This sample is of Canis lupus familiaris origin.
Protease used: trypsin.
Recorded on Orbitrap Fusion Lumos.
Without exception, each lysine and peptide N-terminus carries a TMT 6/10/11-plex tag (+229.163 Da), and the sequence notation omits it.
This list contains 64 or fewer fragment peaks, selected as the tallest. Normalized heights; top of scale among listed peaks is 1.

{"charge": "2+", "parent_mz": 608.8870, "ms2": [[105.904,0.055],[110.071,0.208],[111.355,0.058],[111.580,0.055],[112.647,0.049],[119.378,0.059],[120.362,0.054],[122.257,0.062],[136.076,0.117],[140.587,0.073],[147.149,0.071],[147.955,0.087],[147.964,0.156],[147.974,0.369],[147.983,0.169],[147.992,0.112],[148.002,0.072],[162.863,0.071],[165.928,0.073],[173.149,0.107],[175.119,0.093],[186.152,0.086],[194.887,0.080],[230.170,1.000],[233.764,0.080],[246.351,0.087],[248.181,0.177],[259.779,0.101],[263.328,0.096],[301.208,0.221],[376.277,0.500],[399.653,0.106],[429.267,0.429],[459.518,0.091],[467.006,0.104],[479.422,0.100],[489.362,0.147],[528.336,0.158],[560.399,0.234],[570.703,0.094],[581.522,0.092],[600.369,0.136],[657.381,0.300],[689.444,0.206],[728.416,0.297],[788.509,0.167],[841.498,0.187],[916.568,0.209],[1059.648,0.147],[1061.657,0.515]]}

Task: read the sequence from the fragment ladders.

Converting the precursor at m/z 608.8870 (2+) to neutral mass gives 1215.759 Da.

Here is the y series, read from the C-terminus and starting from water plus a proton (19.018):
y1 376.277: +357.259 = K(+229.16)
y2 489.362: +113.085 = L/I
y3 560.399: +71.037 = A
y4 689.444: +129.045 = E
y5 788.509: +99.065 = V
y6 916.568: +128.059 = Q
What is left from the last y ion to MH+: 300.20 = A with the terminal +229.16

b ions, from the N-terminus, starting at a proton (1.007):
b1 301.208: +300.201 = A with the terminal +229.16
b2 429.267: +128.059 = Q
b3 528.336: +99.069 = V
b4 657.381: +129.045 = E
b5 728.416: +71.035 = A
b6 841.498: +113.082 = L/I
Taking water and the last b ion from MH+ leaves 357.26 = K(+229.16)

The spectrum matches AQVEALK, whose calculated mass is 1215.759 Da. The masses do not tell L from I, so that choice is not read from the ladders.

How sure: 99%
Ion assignments: [(230.170, "intact tag"), (301.208, "b1"), (376.277, "y1"), (429.267, "b2"), (489.362, "y2"), (528.336, "b3"), (560.399, "y3"), (657.381, "b4"), (689.444, "y4"), (728.416, "b5"), (788.509, "y5"), (841.498, "b6"), (916.568, "y6")]